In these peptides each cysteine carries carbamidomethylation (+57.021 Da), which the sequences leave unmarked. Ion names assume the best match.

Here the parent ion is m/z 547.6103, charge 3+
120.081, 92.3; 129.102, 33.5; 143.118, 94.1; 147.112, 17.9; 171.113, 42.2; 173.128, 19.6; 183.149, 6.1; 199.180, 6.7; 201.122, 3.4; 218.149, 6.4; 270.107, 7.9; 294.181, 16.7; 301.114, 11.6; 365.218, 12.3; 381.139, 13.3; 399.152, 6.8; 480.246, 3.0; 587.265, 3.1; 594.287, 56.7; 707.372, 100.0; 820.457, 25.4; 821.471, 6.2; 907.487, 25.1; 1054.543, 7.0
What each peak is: y1 +K = 147.112, y2 +F = 294.181, y3 +A = 365.218, y4 +D = 480.246, y5 +N = 594.287, y6 +L = 707.372, y7 +I = 820.457, y8 +S = 907.487, b2 +AV = 171.113, b6 = 587.265, y1-H2O = 129.102, a2 = 143.118, int(SI-CO) = 173.128, int(SI) = 201.122, int(NDA) = 301.114, imm(F) = 120.081
Best candidate: AVEGTEFSILNDAFK, probability 99%
Mods: none | Calculated monoisotopic mass: 1639.8094 Da | Matched intensity: 90% | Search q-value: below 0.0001 | Species: Pseudomonas putida | Precursor neutral mass: 1639.809 Da

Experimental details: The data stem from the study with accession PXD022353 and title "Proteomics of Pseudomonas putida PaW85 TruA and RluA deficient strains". The sample material stems from Pseudomonas putida KT2440. Recorded for this sample: strain: PaW85 (KT2440 isogenic); material: whole cells; genotype: wild type; medium: M9 glucose + casamino acids; time: mid-log phase. The sample was digested using trypsin. Instrument = LTQ Orbitrap XL.